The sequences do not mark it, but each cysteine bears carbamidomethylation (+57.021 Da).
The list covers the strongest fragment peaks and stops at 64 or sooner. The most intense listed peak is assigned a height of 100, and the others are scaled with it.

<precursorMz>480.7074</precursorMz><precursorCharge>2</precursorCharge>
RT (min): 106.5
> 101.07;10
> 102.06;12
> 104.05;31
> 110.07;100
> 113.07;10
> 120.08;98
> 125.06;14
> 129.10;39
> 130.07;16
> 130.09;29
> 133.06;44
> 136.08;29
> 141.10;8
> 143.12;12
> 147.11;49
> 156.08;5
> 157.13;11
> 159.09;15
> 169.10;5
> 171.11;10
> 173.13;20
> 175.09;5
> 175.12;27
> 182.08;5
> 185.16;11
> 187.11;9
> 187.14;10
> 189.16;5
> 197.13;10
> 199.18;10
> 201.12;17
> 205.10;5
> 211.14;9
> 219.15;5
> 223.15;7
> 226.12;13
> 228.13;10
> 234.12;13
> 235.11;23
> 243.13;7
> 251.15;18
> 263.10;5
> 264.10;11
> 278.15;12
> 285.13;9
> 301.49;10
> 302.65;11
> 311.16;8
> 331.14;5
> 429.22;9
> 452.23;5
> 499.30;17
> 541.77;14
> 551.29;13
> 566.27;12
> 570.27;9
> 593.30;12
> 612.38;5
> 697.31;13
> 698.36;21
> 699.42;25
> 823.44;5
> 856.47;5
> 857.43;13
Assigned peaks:
y1 +N: 133.06
y2 +M: 264.10
b2 +HL: 251.15
b4 +EW: 566.27
b5 +M: 697.31
a2: 223.15
internal LEW: 429.22
imm(E): 102.06
imm(M): 104.05
imm(H): 110.07
imm(W): 159.09
Candidate: HLEWMMN
Reliability: 35%

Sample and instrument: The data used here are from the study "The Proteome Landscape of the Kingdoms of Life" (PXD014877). Proteolytic enzyme: trypsin. Acquired on Q Exactive with HCD.